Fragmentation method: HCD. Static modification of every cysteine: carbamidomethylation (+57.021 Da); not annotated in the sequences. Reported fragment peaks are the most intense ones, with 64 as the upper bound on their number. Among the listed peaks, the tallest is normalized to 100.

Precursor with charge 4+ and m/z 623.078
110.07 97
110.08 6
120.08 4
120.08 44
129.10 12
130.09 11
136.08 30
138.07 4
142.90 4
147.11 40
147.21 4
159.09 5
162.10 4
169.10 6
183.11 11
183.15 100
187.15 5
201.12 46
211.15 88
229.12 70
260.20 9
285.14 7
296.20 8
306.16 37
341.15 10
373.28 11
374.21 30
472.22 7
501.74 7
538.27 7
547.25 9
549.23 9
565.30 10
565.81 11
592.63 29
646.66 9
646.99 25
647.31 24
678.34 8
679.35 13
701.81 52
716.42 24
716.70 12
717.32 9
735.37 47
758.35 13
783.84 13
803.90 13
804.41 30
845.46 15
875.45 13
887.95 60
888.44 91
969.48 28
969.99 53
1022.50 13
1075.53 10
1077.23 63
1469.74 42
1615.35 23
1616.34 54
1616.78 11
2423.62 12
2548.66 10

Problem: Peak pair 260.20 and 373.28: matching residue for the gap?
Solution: Observed difference: 113.08. Matching residue: leucine or isoleucine (L/I). Residue mass: 113.08.

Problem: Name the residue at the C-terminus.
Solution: Lysine, K.

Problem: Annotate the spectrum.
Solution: imm H = 110.07; imm F = 120.08; y1-H2O = 129.10; y1-NH3 = 130.09; imm Y = 136.08; y1 = 147.11; y3^2+ = 187.15; a2 = 201.12; b2 = 229.12; y2 = 260.20; internal PAH = 306.16; internal PQD = 341.15; y3 = 373.28; internal PLY = 374.21; y9^2+ = 565.30; y9^2+ M+1 = 565.81; y16^3+ = 646.66; y11-NH3^2+ = 678.34; y6 = 716.42; y18^3+ = 716.70; y12^2+ = 735.37; y13^2+ = 803.90; y7 = 845.46; y15^2+ = 887.95; y15^2+ M+1 = 888.44; y16^2+ = 969.48; y16^2+ M+1 = 969.99; y12 = 1469.74

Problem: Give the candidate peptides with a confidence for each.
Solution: {"LDLPLYPAHPQDFHEVEDLIK": "confident"}

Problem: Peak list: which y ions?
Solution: y1, y2, y3, y6, y7, y9, y12, y13, y15, y16 and y18.

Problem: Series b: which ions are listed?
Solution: b2.

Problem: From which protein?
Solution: Phenazine biosynthesis-like domain-containing protein (PBLD, P30039), residues 121 to 141.

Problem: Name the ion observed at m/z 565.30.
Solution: For m/z 565.30, the assignment is y9^2+: the last 9 residues (FHEVEDLIK), charge 2+.